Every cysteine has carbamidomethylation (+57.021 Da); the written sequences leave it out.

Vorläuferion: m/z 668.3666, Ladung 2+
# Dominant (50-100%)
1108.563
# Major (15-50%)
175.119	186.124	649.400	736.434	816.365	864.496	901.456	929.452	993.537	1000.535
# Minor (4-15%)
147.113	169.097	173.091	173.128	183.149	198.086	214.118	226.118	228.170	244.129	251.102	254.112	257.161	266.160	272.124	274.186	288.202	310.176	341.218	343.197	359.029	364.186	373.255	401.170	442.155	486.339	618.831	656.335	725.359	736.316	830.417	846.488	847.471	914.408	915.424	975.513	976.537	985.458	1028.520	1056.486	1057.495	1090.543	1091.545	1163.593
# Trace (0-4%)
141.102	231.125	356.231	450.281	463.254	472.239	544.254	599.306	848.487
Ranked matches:
  VKDEQSYIVVR: firm, 99%
Intensity explained: 51%
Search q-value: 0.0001
Species: Madurella mycetomatis
Observed mass: 1334.719 Da
Residues whose order the peaks leave open: none
Assigned peaks: 175.119 [y1] | 274.186 [y2] | 373.255 [y3] | 486.339 [y4] | 649.400 [y5] | 736.434 [y6] | 864.496 [y7] | 993.537 [y8] | 1108.563 [y9] | 618.831 [y10^2] | 228.170 [b2] | 343.197 [b3] | 472.239 [b4] | 257.161 [y2-NH3] | 356.231 [y3-NH3] | 846.488 [y7-H2O] | 847.471 [y7-NH3] | 1090.543 [y9-H2O] | 244.129 [internal KD] | 251.102 [internal SY] | 364.186 [internal SYI] | 463.254 [internal SYIV]

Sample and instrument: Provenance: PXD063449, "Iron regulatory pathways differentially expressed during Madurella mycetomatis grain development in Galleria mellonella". The sample was obtained from Madurella mycetomatis. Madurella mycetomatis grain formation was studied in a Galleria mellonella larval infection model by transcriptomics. Mycelia grown 7 days in iron-deplete medium, ground in liquid nitrogen, SDS lysis, FASP tryptic digest; 250 ng peptides on Dionex RSLCnano with Q Exactive, 2 h 13 min gradient, Top15 DDA; Proteome Discoverer search. Sample conditions: strain: MM55; material: mycelia; treatment: iron limitation; time: 7 days; medium: iron-deplete yeast nitrogen base with glucose and glutamine, pH 6.5; extract: SDS lysate, FASP tryptic digest. Protein cleavage by trypsin. Mass spectrometer: Q Exactive. Fragmentation method: HCD.